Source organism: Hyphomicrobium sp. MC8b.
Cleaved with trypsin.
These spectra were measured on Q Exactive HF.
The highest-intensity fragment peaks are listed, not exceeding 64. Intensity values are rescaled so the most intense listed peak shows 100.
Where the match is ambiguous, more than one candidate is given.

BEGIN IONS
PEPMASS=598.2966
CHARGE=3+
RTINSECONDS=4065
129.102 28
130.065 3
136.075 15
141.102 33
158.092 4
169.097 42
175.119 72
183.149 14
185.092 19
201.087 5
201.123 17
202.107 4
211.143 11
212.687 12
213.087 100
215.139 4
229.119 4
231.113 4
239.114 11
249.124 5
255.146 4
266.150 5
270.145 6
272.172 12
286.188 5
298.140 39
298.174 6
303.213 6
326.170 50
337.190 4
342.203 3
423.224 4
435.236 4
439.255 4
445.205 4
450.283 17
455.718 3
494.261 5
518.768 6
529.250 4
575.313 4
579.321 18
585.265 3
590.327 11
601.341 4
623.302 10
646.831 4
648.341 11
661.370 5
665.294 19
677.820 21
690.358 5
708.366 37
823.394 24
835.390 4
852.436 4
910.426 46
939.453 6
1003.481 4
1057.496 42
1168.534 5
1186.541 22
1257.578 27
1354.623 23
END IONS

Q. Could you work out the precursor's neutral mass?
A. It comes to 1791.868 Da, via (m/z − 1.00728) × 3.

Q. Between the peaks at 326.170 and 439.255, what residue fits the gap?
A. The peaks are 113.085 apart, matching leucine or isoleucine (L/I) with residue mass 113.084.

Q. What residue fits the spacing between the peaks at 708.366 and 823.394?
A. It works out to 115.028, which fits asparagine (N) with deamidation (residue mass 115.027).

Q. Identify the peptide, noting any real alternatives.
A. {"LPDLPAEFSN[Deamidated]EEFKR": "99%"}

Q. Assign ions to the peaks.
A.
int PD: 213.09
y1: 175.12
b3: 326.17
y7: 910.43
int PA: 169.10
y8: 1057.50
int PAE: 298.14
y5: 708.37
int PA-CO: 141.10
y10: 1257.58
y6: 823.39
y11: 1354.62
y9: 1186.54
y11++: 677.82
int PD-CO: 185.09
y4: 579.32
y3: 450.28
int DL-CO: 201.12
a2: 183.15
b2: 211.14
int PDLPAE: 623.30
y2: 303.21
a3: 298.17
y5-H2O: 690.36
y9-H2O: 1168.53
y2-NH3: 286.19
int AE: 201.09
int PDLPA: 494.26
y1-NH3: 158.09
b4: 439.26
int DL: 229.12
int PDLP: 423.22
y8++: 529.25
int PAEF: 445.21
y9-NH3++: 585.27
y7++: 455.72

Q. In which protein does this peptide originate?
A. Peptidyl-prolyl cis-trans isomerase (SAMN04488557_1140, A0A1I7N2S1, Hyphomicrobium facile), residues 93 to 107.